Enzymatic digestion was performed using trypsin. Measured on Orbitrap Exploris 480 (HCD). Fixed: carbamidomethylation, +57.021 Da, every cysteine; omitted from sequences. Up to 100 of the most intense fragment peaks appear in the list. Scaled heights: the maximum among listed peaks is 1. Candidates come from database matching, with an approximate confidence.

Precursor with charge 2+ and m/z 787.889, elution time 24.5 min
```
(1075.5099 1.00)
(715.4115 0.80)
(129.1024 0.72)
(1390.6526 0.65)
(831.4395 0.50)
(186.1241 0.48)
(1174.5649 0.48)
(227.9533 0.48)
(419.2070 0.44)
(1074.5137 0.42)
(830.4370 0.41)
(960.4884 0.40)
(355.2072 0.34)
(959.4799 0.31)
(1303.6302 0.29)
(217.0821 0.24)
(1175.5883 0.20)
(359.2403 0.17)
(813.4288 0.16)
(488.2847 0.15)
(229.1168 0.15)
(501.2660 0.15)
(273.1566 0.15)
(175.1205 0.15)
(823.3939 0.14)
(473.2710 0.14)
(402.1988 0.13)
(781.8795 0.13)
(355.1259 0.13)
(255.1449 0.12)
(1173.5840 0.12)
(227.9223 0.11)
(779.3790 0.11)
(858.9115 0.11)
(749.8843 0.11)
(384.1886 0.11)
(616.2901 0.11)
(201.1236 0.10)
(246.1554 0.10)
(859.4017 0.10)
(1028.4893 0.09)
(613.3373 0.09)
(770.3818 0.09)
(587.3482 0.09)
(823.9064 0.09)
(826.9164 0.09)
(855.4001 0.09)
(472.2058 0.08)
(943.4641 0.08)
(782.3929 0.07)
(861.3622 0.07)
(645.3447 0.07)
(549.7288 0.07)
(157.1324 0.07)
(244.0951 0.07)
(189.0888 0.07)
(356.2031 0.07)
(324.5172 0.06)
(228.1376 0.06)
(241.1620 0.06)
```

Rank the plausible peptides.
GKSEVDEN[Deamidated]GAVEIAR, probability 0.99

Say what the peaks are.
y1: 175.1205
b2: 186.1241
internal-N[Deamidated]GA: 244.0951
y2: 246.1554
b3-H2O: 255.1449
b3: 273.1566
y3: 359.2403
b4-H2O: 384.1886
b4: 402.1988
a5: 473.2710
y4: 488.2847
b5: 501.2660
y5: 587.3482
b6: 616.2901
y7: 715.4115
prec-NH3++: 779.3790
y8: 830.4370
y9: 959.4799
y10: 1074.5137
y11: 1173.5840

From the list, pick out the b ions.
b2, b3, b4, b5 and b6.

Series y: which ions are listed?
y1, y2, y3, y4, y5, y7, y8, y9, y10 and y11.

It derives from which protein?
cAMP-dependent protein kinase type II-beta regulatory subunit (PRKAR2B, G5C2D5, Heterocephalus glaber), residues 328 to 342.